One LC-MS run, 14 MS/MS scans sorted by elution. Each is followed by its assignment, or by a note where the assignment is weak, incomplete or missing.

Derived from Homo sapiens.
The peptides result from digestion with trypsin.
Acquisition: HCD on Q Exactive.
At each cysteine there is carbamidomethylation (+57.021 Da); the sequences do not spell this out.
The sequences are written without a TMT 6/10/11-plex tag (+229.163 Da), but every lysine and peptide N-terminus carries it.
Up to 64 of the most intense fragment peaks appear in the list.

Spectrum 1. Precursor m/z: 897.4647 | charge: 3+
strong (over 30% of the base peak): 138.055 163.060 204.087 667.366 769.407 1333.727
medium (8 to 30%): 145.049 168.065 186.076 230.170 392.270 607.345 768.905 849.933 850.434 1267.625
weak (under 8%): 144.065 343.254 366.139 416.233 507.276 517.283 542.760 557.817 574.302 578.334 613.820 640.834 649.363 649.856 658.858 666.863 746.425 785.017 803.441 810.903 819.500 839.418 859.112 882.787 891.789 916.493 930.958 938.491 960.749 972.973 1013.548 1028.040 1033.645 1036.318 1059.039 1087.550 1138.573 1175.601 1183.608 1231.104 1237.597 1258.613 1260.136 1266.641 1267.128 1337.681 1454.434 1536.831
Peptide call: unassigned

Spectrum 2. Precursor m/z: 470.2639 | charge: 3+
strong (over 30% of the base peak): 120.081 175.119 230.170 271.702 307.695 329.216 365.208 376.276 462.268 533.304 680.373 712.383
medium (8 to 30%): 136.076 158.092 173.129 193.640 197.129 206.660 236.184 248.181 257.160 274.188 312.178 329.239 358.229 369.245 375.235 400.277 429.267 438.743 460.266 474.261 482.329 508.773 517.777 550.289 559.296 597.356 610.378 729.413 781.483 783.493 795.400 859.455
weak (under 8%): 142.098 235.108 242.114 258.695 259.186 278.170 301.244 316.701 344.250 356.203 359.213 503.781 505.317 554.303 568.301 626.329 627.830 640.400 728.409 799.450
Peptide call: RLN(deam)DFASTVR - 98%
Molecular formula: C58[13C]4H102N17[15N]O19 | Cleavages seen: 8 of 9 | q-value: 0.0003 | Organism: Homo sapiens | Residues whose order the peaks leave open: L2-N3
Annotation: 307.695 = b3^2 | 365.208 = b4^2 | 175.119 = y1 | 230.170 = tag ion | 712.383 = b4-NH3 | 120.081 = imm. F | 462.268 = y4 | 680.373 = y6 | 533.304 = y5 | 474.261 = b6^2 | 193.640 = b1^2 | 508.773 = b7-H2O^2 | 597.356 = b3-NH3 | 158.092 = y1-NH3 | 438.743 = b5^2 | 517.777 = b7^2 | 559.296 = b8-H2O^2 | 795.400 = y7 | 257.160 = y2-NH3 | 375.235 = y3 | 482.329 = b2-NH3 | 729.413 = b4 | 274.188 = y2 | 859.455 = b5-NH3 | 568.301 = b8^2 | 356.203 = b4-H2O^2

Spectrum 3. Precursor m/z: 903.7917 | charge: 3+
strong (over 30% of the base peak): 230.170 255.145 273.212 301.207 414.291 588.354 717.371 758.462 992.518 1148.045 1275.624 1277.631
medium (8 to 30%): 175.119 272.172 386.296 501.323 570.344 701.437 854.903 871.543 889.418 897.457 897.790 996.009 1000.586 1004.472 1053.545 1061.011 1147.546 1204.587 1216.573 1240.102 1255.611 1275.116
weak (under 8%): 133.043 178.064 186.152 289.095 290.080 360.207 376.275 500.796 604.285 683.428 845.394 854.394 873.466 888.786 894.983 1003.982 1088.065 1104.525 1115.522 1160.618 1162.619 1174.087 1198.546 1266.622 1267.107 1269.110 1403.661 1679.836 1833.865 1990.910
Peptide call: AISSIGLECQSVTSRGDLATCPR isolated at M+2 - 45% or AISSIGLECQ(deam)SVTSRGDLATCPR isolated at M+1 - 45%
Organism: Homo sapiens
Annotation under the best match: 717.371 = y6 | 230.170 = tag ion | 301.207 = b1 | 758.462 = b6 | 255.145 = y2-NH3 | 273.212 = a1 | 588.354 = b4 | 414.291 = b2 | 1148.045 = y21^2 iso1 | 897.790 = parent-NH3^3 iso1 | 272.172 = y2 | 701.437 = b5 | 386.296 = a2 | 996.009 = b17^2 | 871.543 = b7 | 1000.586 = b8 | 1216.573 = y11-NH3 | 501.323 = b3 | 889.418 = y8 | 175.119 = y1 | 1147.546 = y21^2 | 897.457 = parent-NH3^3 | 570.344 = b4-H2O | 854.394 = y15^2 | 289.095 = internal CQ | 1088.065 = b19^2 | 133.043 = imm. C(cam) | 604.285 = y5 | 683.428 = b5-H2O | 1160.618 = b9 | 290.080 = internal EC | 1115.522 = y10-NH3 | 845.394 = y15-H2O^2

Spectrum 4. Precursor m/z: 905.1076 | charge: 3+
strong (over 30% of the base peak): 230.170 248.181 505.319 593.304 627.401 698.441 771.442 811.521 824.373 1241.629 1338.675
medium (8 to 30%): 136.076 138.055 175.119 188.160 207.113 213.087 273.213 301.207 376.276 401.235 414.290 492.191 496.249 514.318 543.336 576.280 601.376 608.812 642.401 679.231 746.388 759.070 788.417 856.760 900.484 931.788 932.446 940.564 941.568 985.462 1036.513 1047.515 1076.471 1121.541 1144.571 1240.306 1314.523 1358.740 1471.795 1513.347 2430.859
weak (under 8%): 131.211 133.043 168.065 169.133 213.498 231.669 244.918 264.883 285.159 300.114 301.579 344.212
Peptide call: NGILAIEGTGSDVDDDM(ox)SGDEK isolated at M+1 - 90%
Molecular formula: C105[13C]8H184N26[15N]2O46S | Cleavages seen: 9 of 21 | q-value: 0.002 | Organism: Homo sapiens | Residues whose order the peaks leave open: G8-D20
Annotation: 230.170 = tag ion | 698.441 = b5 | 627.401 = b4 | 505.319 = y2 | 811.521 = b6 | 514.318 = b3 | 746.388 = y5-H2O | 941.568 = b7 iso1 | 376.276 = y1 | 940.564 = b7 | 401.235 = b2 | 344.212 = b1

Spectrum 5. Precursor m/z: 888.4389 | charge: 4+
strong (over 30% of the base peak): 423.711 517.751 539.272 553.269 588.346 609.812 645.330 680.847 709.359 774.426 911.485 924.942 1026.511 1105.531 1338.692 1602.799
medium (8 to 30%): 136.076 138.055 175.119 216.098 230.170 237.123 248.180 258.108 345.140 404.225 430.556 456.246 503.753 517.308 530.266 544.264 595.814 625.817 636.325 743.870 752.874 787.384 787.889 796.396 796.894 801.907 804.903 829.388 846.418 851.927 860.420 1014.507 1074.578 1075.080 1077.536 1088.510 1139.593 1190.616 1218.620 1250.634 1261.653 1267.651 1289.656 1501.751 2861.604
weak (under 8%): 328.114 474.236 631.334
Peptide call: DRETDTSALAAGSSQEVTYAQLDHWALTQR isolated at M+1 - 99%
Molecular formula: C148[13C]4H238N43[15N]O54 | Cleavages seen: 24 of 29 | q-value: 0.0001 | Organism: Homo sapiens | Residues whose order the peaks leave open: D1-D5, T28-Q29
Annotation: 645.330 = b10^2 | 609.812 = b9^2 | 553.269 = b8^2 | 911.485 = y7 | 680.847 = b11^2 | 423.711 = b5^2 | 774.426 = y6 | 709.359 = b12^2 | 924.942 = b16^2 | 588.346 = y5 | 1602.799 = y13 | 1026.511 = y8 | 1338.692 = y11 | 1105.531 = b8 | 517.751 = b7^2 | 1139.593 = y9 | 846.418 = b5 | 136.076 = imm. Y | 752.874 = b13^2 | 1267.651 = y10 | 1501.751 = y12 | 404.225 = y3 | 175.119 = y1 | 216.098 = internal SQ | 517.308 = y4 | 230.170 = tag ion | 1218.620 = b9 | 544.264 = b8-H2O^2 | 860.420 = b15^2 | 1190.616 = a9 | 1077.536 = a8 | 1289.656 = b10 | 743.870 = b13-H2O^2 | 787.889 = b14-H2O^2 iso1 | 625.817 = y10-NH3^2 | 801.907 = y13^2 | 796.894 = b14^2 iso1 | 456.246 = y7^2 | 1014.507 = y17-H2O^2 | 787.384 = b14-H2O^2 | 258.108 = internal QE | 345.140 = internal SQE | 1250.634 = y10-NH3 | 829.388 = b5-NH3 | 636.325 = b10-H2O^2 | 1261.653 = a10 | 796.396 = b14^2 | 1088.510 = b8-NH3 | 474.236 = b6^2

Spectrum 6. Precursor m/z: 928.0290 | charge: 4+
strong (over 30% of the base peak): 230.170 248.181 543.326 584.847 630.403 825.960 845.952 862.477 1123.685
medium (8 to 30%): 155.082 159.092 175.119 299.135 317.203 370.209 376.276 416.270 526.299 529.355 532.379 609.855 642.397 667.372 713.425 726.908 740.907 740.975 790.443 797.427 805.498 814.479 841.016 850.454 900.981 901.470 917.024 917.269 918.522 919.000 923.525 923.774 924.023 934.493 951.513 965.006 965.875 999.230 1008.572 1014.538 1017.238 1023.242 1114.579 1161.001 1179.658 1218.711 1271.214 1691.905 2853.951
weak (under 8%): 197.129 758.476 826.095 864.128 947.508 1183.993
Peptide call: SVLTPLRGDVASCNTQVAEKPVLTAVPGITR isolated at M+1 - 99%
Molecular formula: C156[13C]8H281N43[15N]2O49S | Cleavages seen: 17 of 30 | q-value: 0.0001 | Organism: Homo sapiens | Residues whose order the peaks leave open: P5-D9, V10-N14, P21-L23, P27-T30
Annotation: 230.170 = tag ion | 1123.685 = y11 | 543.326 = y5 | 862.477 = b20^3 | 584.847 = b9^2 | 630.403 = b4 | 740.975 = y12^2 | 814.479 = y8 | 175.119 = y1 | 923.774 = parent-NH3^4 iso1 | 317.203 = b1 | 965.006 = b16^2 | 526.299 = y5-NH3 | 529.355 = b3 | 924.023 = parent-NH3^4 iso2 | 416.270 = b2 | 1014.538 = b17^2 | 713.425 = y7 | 1114.579 = b19^2 | 923.525 = parent-NH3^4 | 155.082 = internal PG | 841.016 = y14^2 | 850.454 = b14^2 | 999.230 = b24^3 | 900.981 = b15^2 | 805.498 = y13^2 | 642.397 = y6 | 197.129 = internal PV

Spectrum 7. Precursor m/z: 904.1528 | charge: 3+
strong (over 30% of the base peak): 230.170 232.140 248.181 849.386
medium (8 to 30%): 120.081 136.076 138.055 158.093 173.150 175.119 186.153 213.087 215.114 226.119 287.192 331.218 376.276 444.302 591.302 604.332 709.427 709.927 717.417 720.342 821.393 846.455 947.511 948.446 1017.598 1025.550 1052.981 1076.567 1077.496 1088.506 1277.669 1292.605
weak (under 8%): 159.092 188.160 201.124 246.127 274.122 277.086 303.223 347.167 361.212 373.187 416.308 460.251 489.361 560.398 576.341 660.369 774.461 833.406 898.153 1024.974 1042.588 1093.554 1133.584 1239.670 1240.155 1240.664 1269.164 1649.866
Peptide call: TICIETIKGTCWQTVIDGR isolated at M+1 - 99%
Molecular formula: C112[13C]8H199N29[15N]2O35S2 | Cleavages seen: 13 of 18 | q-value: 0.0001 | Organism: Homo sapiens | Residues whose order the peaks leave open: G9-Q13, T14-V15
Annotation: 232.140 = y2 | 230.170 = tag ion | 331.218 = b1 | 175.119 = y1 | 604.332 = b3 | 444.302 = b2 | 846.455 = b5 | 1292.605 = y11 | 947.511 = b6 | 709.927 = b8^2 iso1 | 158.093 = y1-NH3 | 709.427 = b8^2 | 215.114 = y2-NH3 | 1025.550 = b13^2 | 717.417 = b4 | 347.167 = y3 | 303.223 = a1 | 1133.584 = y17^2 | 660.369 = y6 | 1649.866 = y12 | 159.092 = imm. W | 416.308 = a2 | 898.153 = parent-NH3^3 | 576.341 = a3 | 460.251 = y4 | 1239.670 = b17^2 | 1042.588 = b7-H2O

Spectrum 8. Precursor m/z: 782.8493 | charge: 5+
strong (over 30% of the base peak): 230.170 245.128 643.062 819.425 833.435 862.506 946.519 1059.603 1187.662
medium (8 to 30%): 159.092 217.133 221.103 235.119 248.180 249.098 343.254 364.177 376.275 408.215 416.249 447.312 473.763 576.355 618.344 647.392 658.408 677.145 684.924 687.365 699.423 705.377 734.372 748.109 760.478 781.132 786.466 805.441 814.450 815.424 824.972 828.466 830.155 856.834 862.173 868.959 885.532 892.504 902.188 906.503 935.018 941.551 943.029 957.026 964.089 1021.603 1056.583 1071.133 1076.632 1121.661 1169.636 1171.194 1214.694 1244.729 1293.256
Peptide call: WTTSQLLQHPFVTVDSNKPIRELIAEAK isolated at M+1 - 99%
Molecular formula: C170[13C]12H293N42[15N]3O49 | Cleavages seen: 20 of 27 | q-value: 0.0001 | Organism: Homo sapiens | Residues whose order the peaks leave open: S16-K18, P19-L23
Annotation: 862.506 = y19^3 | 833.435 = b5 | 946.519 = b6 | 230.170 = tag ion | 1187.662 = b8 | 643.062 = y13^3 | 1059.603 = b7 | 245.128 = internal PF | 217.133 = internal PF-CO | 376.275 = y1 | 447.312 = y2 | 647.392 = y4 | 830.155 = y18^3 | 1121.661 = y16^2 | 781.132 = y17^3 | 159.092 = imm. W | 964.089 = y13^2 | 618.344 = b3 | 1293.256 = y19^2 | 705.377 = b4 | 235.119 = internal HP | 748.109 = y16^3 | 684.924 = y10^2 | 416.249 = b1 | 1171.194 = y17^2 | 1021.603 = y14^2 | 1244.729 = y18^2 | 805.441 = a5 | 576.355 = y3 | 815.424 = b5-H2O | 760.478 = y5 | 687.365 = b4-H2O | 1071.133 = y15^2

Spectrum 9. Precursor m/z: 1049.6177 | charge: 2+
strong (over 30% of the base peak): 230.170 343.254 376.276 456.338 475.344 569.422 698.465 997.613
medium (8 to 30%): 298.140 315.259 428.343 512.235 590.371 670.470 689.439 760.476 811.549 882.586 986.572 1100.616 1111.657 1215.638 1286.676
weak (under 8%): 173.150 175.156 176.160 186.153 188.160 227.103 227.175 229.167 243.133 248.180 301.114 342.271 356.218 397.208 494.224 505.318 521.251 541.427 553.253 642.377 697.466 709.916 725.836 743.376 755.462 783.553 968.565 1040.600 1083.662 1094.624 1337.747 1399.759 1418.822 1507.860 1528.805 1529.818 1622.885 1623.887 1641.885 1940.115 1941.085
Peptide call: LLLEIADNPEAVDVK isolated at M+1 - 99%
Molecular formula: C89[13C]8H163N19[15N]2O29 | Cleavages seen: 13 of 14 | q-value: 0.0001 | Organism: Homo sapiens | Residues whose order the peaks leave open: P9-E10
Annotation: 698.465 = b4 | 230.170 = tag ion | 475.344 = y2 | 456.338 = b2 | 343.254 = b1 | 376.276 = y1 | 569.422 = b3 | 997.613 = b7 | 315.259 = a1 | 590.371 = y3 | 986.572 = y7 | 811.549 = b5 | 760.476 = y5 | 1111.657 = b8 | 689.439 = y4 | 1100.616 = y8 | 670.470 = a4 | 882.586 = b6 | 428.343 = a2 | 1286.676 = y10 | 512.235 = internal PEAVD | 1215.638 = y9 | 298.140 = internal PEA | 227.103 = internal PE | 541.427 = a3 | 783.553 = a5 | 1399.759 = y11 | 1040.600 = parent-NH3^2 | 1337.747 = b10 | 1529.818 = y12 iso1 | 1623.887 = y13-H2O | 227.175 = internal LL | 1083.662 = a8 | 1528.805 = y12 | 356.218 = internal LLE | 1641.885 = y13 | 397.208 = internal PEAV | 1507.860 = b12 | 1094.624 = b8-NH3 | 1622.885 = b13 | 968.565 = y7-H2O | 301.114 = internal ADN | 243.133 = internal LE

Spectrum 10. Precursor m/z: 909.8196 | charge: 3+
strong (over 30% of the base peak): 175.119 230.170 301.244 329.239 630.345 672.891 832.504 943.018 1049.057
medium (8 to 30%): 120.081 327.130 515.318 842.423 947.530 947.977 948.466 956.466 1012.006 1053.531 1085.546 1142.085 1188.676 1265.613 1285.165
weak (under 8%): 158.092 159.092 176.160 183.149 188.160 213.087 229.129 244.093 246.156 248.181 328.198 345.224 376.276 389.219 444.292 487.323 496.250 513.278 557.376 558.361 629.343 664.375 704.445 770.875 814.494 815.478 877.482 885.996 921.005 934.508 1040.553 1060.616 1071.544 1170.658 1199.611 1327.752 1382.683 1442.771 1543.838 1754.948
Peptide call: VWDPDNPLTDRQIDQFLVVAR isolated at M+1 - 99%
Molecular formula: C120[13C]4H193N32[15N]O36 | Cleavages seen: 16 of 20 | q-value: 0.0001 | Organism: Homo sapiens | Residues whose order the peaks leave open: P4-D5, P7-D10
Annotation: 630.345 = b3 | 230.170 = tag ion | 832.504 = y7 | 1049.057 = y18^2 | 329.239 = b1 | 943.018 = y16^2 | 175.119 = y1 | 301.244 = a1 | 672.891 = y11^2 | 842.423 = b5 | 956.466 = b6 | 947.977 = b14^2 | 327.130 = internal PDN | 515.318 = b2 | 947.530 = y8 | 1188.676 = y10 | 1012.006 = b15^2 | 1085.546 = b16^2 | 120.081 = imm. F | 1142.085 = b17^2 | 229.129 = y2-NH3 | 345.224 = y3 | 885.996 = y15^2 | 158.092 = y1-NH3 | 246.156 = y2 | 815.478 = y7-NH3 | 213.087 = internal DP | 1060.616 = y9 | 934.508 = y16-NH3^2 | 513.278 = internal DRQI | 704.445 = y6 | 159.092 = imm. W | 1327.752 = y11-NH3 | 444.292 = y4 | 664.375 = y11-NH3^2 | 1442.771 = y12-NH3 | 1199.611 = y20^2 | 557.376 = y5 | 1382.683 = b10 | 328.198 = y3-NH3 | 1040.553 = y18-NH3^2 | 389.219 = internal QFL | 877.482 = y15-NH3^2 | 487.323 = a2 | 244.093 = internal DQ | 1170.658 = y10-H2O

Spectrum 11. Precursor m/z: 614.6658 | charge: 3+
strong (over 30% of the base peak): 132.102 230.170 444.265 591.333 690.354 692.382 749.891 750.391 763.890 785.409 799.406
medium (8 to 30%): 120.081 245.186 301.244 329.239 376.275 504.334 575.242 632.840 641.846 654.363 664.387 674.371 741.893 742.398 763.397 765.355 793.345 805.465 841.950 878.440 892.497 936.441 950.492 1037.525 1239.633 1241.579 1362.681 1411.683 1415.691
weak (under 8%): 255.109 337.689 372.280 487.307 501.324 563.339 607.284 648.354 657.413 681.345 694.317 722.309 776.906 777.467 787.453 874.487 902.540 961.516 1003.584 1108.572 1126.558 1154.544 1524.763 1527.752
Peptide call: VDFTLSSERDFALL - 99%
Molecular formula: C81[13C]4H133N18[15N]O26 | Cleavages seen: 12 of 13 | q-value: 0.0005 | Residues whose order the peaks leave open: S7-E8
Annotation: 444.265 = b2 | 690.354 = b10^2 | 230.170 = tag ion | 692.382 = b4 | 763.890 = b11^2 | 591.333 = b3 | 799.406 = b12^2 | 132.102 = y1 | 674.371 = b4-H2O | 120.081 = imm. F | 301.244 = a1 | 329.239 = b1 | 805.465 = b5 | 1037.525 = y9 | 245.186 = y2 | 632.840 = b9^2 | 664.387 = a4 | 1362.681 = b10-NH3 | 892.497 = b6 | 950.492 = y8 | 874.487 = b6-H2O | 563.339 = a3 | 1108.572 = b8 | 681.345 = b10-H2O^2 | 787.453 = b5-H2O | 961.516 = b7-H2O | 777.467 = a5

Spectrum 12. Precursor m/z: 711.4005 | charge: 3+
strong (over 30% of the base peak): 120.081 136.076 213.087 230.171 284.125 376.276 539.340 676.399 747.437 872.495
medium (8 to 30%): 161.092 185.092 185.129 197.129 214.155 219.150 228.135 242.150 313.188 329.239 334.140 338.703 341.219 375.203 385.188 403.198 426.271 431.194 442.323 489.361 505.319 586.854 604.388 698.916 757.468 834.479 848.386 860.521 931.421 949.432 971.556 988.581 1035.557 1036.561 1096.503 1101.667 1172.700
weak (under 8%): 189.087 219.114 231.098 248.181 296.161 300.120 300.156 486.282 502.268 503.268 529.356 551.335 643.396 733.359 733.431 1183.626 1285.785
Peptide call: VLSLDDYFITEVEK isolated at M+3 - 99%
Molecular formula: C93[13C]8H159N17[15N]2O30 | Cleavages seen: 11 of 13 | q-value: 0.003 | Organism: Homo sapiens | Residues whose order the peaks leave open: L4-D5, F8-I9
Annotation: 376.276 = y1 | 120.081 = imm. F | 230.171 = tag ion | 872.495 = b6 | 136.076 = imm. Y | 505.319 = y2 | 1036.561 = b7 iso1 | 604.388 = y3 | 1035.557 = b7 | 834.479 = y5 | 757.468 = b5 | 329.239 = b1 | 442.323 = b2 | 529.356 = b3 | 733.431 = y4

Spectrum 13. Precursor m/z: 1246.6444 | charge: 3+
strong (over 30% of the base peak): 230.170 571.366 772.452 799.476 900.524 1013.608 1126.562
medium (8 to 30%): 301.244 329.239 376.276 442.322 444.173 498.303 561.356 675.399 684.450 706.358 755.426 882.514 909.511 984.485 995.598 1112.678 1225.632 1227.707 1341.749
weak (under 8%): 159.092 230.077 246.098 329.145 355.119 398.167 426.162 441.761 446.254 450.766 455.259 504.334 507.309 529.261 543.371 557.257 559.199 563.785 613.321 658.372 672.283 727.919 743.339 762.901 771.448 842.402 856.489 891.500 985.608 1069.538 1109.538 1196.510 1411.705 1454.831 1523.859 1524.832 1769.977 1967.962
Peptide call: VLELDTLVDNLSIDPSSGDIWVGCHPNGQK isolated at M+1 - 99%
Molecular formula: C158[13C]8H264N40[15N]2O53S | Cleavages seen: 23 of 29 | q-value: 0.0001 | Organism: Homo sapiens | Residues whose order the peaks leave open: S12-D14, P15-D19
Annotation: 772.452 = y5 | 799.476 = b5 | 900.524 = b6 | 1013.608 = b7 | 571.366 = b3 | 1126.562 = y8 | 230.170 = tag ion | 1227.707 = b9 | 329.239 = b1 | 1112.678 = b8 | 444.173 = internal PSSGD | 561.356 = y3 | 1225.632 = y9 | 882.514 = b6-H2O | 684.450 = b4 | 376.276 = y1 | 984.485 = y16^2 | 442.322 = b2 | 995.598 = b7-H2O | 301.244 = a1 | 675.399 = y4 | 1341.749 = b10 | 909.511 = y6 | 755.426 = y5-NH3 | 706.358 = y10^2 | 1411.705 = y10 | 1769.977 = b14 | 563.785 = y8^2 | 762.901 = y11^2 | 1967.962 = y16 | 1454.831 = b11 | 557.257 = internal PSSGDI | 230.077 = internal DN | 658.372 = y4-NH3 | 159.092 = imm. W | 329.145 = internal VDN | 613.321 = y9^2 | 1524.832 = b12-NH3 | 543.371 = a3 | 985.608 = a7 | 1523.859 = b12-H2O | 504.334 = y2 | 1069.538 = y7 | 1109.538 = y8-NH3 | 355.119 = internal GCH | 455.259 = y6^2

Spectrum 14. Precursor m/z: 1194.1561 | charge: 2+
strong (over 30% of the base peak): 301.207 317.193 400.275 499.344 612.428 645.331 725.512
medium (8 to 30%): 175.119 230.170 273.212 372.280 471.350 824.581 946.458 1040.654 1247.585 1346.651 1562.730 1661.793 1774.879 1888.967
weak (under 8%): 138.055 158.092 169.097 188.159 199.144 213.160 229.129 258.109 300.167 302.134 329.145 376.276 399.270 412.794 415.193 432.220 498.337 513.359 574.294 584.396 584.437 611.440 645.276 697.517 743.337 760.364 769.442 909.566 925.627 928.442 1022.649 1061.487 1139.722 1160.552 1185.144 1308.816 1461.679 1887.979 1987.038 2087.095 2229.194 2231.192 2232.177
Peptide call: AVVILVTDVSVDSVDAAADAAR isolated at M+1 - 99%
Molecular formula: C100[13C]4H177N26[15N]O36 | Cleavages seen: 18 of 21 | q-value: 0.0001 | Organism: Homo sapiens | Residues whose order the peaks leave open: S13-V14
Annotation: 499.344 = b3 | 612.428 = b4 | 400.275 = b2 | 645.331 = y7 | 301.207 = b1 | 317.193 = y3 | 725.512 = b5 | 230.170 = tag ion | 946.458 = y10 | 372.280 = a2 | 824.581 = b6 | 1346.651 = y14 | 1562.730 = y16 | 175.119 = y1 | 273.212 = a1 | 1040.654 = b8 | 1661.793 = y17 | 1774.879 = y18 | 471.350 = a3 | 1247.585 = y13 | 1888.967 = y19 iso1 | 1887.979 = y19 | 1461.679 = y15 | 1061.487 = y11 | 1987.038 = y20 | 925.627 = b7 | 584.437 = a4 | 574.294 = y6 | 432.220 = y4 | 697.517 = a5 | 1139.722 = b9 | 158.092 = y1-NH3 | 229.129 = y2-NH3 | 1160.552 = y12 | 258.109 = internal DAA | 300.167 = y3-NH3 | 1185.144 = parent-NH3^2 | 760.364 = y8 | 415.193 = y4-NH3 | 329.145 = internal DAAA | 743.337 = y8-NH3 | 302.134 = internal DVS | 213.160 = internal VI | 199.144 = internal VV | 928.442 = y10-H2O | 1022.649 = b8-H2O